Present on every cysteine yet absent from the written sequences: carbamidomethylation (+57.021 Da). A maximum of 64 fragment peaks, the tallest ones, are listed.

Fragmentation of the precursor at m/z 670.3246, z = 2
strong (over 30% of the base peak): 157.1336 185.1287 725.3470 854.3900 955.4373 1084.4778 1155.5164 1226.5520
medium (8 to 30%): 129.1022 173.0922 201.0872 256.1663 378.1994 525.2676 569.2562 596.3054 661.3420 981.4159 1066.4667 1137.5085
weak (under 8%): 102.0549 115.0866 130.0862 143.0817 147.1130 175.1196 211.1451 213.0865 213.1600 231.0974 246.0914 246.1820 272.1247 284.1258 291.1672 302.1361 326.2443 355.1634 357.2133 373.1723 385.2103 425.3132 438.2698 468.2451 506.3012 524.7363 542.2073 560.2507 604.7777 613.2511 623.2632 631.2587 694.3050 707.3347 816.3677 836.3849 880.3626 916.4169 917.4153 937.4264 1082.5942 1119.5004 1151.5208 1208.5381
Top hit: IAAETEEAFSGSK
Certainty: 99%
Other possibilities: -
Molecular formula: C57H90N14O23 | Explained intensity: 85% | Cleavages seen: 11 of 12 | Organism: Toxoplasma gondii
Peak identities:
102.05 imm(E)
115.09 int. AA-CO
129.10 y1-H2O
130.09 y1-NH3
143.08 int. AA
147.11 y1
157.13 a2
173.09 int. AE-CO
185.13 b2
201.09 int. AE
213.09 int. ET-H2O
231.10 int. ET
256.17 b3
272.12 int. AAE
284.13 int. AET-H2O
291.17 y3
302.14 int. AET
357.21 a4
373.17 int. AAET
378.20 y4
385.21 b4
468.25 b5-H2O
525.27 y5
569.26 y11-H2O^2
596.31 y6
604.78 y12-H2O^2
707.33 y7-H2O
725.35 y7
836.38 y8-H2O
854.39 y8
937.43 y9-H2O
955.44 y9
1066.47 y10-H2O
1084.48 y10
1137.51 y11-H2O
1155.52 y11
1208.54 y12-H2O
1226.55 y12

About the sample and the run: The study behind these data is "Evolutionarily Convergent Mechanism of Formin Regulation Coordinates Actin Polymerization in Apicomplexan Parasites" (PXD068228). This one is from Toxoplasma gondii ME49. Conditions of this sample: strain: ME49; extract: in-gel tryptic digest. Protease used: trypsin. Acquired on Orbitrap Eclipse.